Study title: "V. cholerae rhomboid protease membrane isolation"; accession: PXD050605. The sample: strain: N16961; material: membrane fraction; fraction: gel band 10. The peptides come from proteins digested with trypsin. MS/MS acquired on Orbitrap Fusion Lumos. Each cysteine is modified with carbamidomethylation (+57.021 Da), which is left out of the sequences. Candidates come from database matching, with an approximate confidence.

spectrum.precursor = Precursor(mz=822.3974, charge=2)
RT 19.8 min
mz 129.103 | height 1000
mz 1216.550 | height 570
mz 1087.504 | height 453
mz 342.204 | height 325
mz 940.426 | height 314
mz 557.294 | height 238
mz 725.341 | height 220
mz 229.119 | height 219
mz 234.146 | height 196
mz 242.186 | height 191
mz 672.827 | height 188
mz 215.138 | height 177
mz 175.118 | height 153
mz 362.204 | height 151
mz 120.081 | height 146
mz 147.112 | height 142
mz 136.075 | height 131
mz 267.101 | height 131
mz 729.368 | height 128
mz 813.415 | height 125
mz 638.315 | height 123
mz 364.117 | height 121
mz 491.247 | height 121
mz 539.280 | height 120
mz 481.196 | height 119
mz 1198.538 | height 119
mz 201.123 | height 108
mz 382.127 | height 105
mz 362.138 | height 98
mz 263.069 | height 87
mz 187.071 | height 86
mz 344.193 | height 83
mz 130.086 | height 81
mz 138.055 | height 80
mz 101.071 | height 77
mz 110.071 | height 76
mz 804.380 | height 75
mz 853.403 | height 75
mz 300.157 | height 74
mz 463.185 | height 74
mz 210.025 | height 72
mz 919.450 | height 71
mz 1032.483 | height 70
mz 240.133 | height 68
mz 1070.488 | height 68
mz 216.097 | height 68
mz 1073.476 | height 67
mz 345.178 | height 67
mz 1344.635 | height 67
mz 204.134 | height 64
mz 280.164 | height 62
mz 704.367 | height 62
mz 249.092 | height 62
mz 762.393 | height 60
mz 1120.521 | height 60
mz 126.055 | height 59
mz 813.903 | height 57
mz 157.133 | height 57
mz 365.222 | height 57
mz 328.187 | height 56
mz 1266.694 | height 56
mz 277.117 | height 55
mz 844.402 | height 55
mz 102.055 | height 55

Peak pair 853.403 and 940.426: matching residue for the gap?
With a residue mass of 87.032, serine (S) matches the gap of 87.023.

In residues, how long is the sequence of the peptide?
A total of 14 residues.

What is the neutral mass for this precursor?
1642.780 Da; that is (m/z − 1.00728) times 2.

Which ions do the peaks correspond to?
y1 at 147.112, y2 at 234.146, y3 at 362.204, y4 at 491.247, y5 at 638.315, y6 at 725.341, y7 at 853.403, y8 at 940.426, y9 at 1087.504, y10 at 1216.550, y11 at 1344.635, y11^2 at 672.827, y12^2 at 729.368, b2 at 187.071, b3 at 300.157, b5 at 557.294, b6 at 704.367, b8 at 919.450, y1-18 at 129.103, y1-17 at 130.086, y3-18 at 344.193, y3-17 at 345.178, y9-17 at 1070.488, y10-18 at 1198.538, b5-18 at 539.280, DL-28 internal at 201.123, SQ internal at 216.097, DL internal at 229.119, LK internal at 242.186, EF internal at 277.117, immonium Q at 101.071, immonium E at 102.055, immonium F at 120.081

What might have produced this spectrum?
1. ADLKEFSQSFEQSK 99%

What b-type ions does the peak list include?
b2, b3, b5, b6 and b8.

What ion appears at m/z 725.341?
m/z 725.341 represents y6, namely the last 6 residues (SFEQSK), charge 1+.

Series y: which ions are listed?
y1, y2, y3, y4, y5, y6, y7, y8, y9, y10, y11 and y12.

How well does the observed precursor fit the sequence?
Theoretical m/z = 822.3992, thus error = -2.2 ppm.